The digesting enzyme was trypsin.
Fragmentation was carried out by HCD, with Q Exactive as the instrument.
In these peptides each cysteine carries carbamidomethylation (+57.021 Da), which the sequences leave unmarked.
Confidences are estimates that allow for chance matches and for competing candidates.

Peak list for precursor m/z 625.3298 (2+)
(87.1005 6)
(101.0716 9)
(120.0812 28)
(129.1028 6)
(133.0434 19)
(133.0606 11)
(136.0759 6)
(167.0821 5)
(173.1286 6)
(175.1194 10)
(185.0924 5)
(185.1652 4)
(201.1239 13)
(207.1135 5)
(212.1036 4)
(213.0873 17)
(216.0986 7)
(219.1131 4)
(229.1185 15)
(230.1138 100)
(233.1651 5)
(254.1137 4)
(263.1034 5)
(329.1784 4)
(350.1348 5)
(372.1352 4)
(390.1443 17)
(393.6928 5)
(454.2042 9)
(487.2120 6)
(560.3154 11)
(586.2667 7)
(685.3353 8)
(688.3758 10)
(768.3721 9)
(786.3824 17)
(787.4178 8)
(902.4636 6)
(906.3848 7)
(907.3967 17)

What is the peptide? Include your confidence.
1) LSFDVQGSLQR | 99%

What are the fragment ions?
Imm-F (120.0812); b2 (201.1239); y5 (560.3154); y6 (688.3758); y1 (175.1194); Imm-Q (101.0716); y8 (902.4636); a2 (173.1286)

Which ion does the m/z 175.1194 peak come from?
The signal at m/z 175.1194 is annotated y1: the last residue (R), charge 1+.

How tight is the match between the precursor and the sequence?
Computed m/z 625.3304, giving -1.0 ppm error.